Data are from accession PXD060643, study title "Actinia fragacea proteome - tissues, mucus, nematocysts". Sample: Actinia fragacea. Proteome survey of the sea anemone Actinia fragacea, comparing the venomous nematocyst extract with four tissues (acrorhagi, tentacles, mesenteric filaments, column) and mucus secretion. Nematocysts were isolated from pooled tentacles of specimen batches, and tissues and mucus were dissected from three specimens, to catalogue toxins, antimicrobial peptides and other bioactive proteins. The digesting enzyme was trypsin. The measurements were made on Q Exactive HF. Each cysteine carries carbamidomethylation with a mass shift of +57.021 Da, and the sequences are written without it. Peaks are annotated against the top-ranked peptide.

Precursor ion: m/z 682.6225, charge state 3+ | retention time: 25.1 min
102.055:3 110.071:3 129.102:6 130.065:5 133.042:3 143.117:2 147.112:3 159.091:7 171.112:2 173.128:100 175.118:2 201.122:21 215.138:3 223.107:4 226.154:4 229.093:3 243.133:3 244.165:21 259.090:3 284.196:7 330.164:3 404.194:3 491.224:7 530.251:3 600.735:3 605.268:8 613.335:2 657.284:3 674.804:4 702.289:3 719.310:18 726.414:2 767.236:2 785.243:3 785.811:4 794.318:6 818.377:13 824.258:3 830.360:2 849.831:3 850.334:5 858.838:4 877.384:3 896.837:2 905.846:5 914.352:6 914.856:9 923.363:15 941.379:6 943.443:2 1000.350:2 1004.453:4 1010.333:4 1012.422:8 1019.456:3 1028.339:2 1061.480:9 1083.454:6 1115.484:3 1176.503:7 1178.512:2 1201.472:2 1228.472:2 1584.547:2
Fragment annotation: 147.112 [y1] | 244.165 [y2] | 404.194 [y3] | 491.224 [y4] | 605.268 [y5] | 719.310 [y6] | 818.377 [y7] | 1004.453 [y8] | 1061.480 [y9] | 1176.503 [y10] | 657.284 [y11++] | 794.318 [y13++] | 858.838 [y14++] | 923.363 [y15++] | 201.122 [b2] | 330.164 [b3] | 1228.472 [b10] | 129.102 [y1-H2O] | 226.154 [y2-H2O] | 702.289 [y6-NH3] | 785.811 [y13-NH3++] | 849.831 [y14-H2O++] | 850.334 [y14-NH3++] | 914.352 [y15-H2O++] | 914.856 [y15-NH3++] | 173.128 [a2] | 215.138 [internal LE-CO] | 229.093 [internal NN] | 243.133 [internal LE] | 259.090 [internal EE] | 102.055 [Imm-E] | 110.071 [Imm-H] | 133.042 [Imm-C(cam)] | 159.091 [Imm-W]
Suggested sequence: SLEECNHDGWVNNSCPK
Match confidence: confident, 99%
PTMs: only the fixed ones | Molecular formula: C83H124N26O31S2 | Calculated monoisotopic mass: 2044.8367 Da | Mass error: +4.4 ppm | Explained intensity: 76% | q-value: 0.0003 | Measured neutral mass: 2044.846 Da | Residues whose order the peaks leave open: S1-L2, C5-N6